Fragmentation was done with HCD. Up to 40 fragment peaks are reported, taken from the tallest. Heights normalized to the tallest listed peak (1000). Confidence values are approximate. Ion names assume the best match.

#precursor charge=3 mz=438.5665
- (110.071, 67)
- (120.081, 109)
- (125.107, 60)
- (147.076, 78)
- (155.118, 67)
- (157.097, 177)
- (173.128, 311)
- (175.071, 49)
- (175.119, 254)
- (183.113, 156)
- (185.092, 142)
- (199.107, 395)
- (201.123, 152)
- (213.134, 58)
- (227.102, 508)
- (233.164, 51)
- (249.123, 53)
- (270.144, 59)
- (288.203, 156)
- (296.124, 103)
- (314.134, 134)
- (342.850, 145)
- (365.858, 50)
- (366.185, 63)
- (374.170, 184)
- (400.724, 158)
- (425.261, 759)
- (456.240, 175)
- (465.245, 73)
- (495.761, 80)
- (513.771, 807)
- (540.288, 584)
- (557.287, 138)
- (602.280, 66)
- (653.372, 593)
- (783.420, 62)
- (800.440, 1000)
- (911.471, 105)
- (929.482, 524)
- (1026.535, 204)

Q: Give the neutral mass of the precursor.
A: Evaluating 3 × (m/z − 1.00728) gives 1312.678 Da.

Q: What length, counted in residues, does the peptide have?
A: 11 residues long.

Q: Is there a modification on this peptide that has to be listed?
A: No reportable modification.

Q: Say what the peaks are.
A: y6 800.440 | y8(2+) 513.771 | y3 425.261 | y5 653.372 | y4 540.288 | y7 929.482 | internal-PE 227.102 | internal-PE-CO 199.107 | a2 173.128 | y1 175.119 | y8 1026.535 | internal-PEF 374.170 | internal-SP-CO 157.097 | y7-H2O(2+) 456.240 | y6(2+) 400.724 | b2-H2O 183.113 | y2 288.203 | b2 201.123 | y8(3+) 342.850 | internal-SP 185.092 | y9(2+) 557.287 | internal-SPE 314.134 | imm(F) 120.081 | y7-H2O 911.471 | internal-SPE-H2O 296.124 | internal-SS-CO 147.076 | y7(2+) 465.245 | imm(H) 110.071 | internal-PEFLD 602.280 | y6-NH3 783.420 | b3-H2O 270.144 | y3(2+) 213.134 | internal-SS 175.071

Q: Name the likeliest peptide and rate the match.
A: LSSPEFLDHIR
Certainty: firm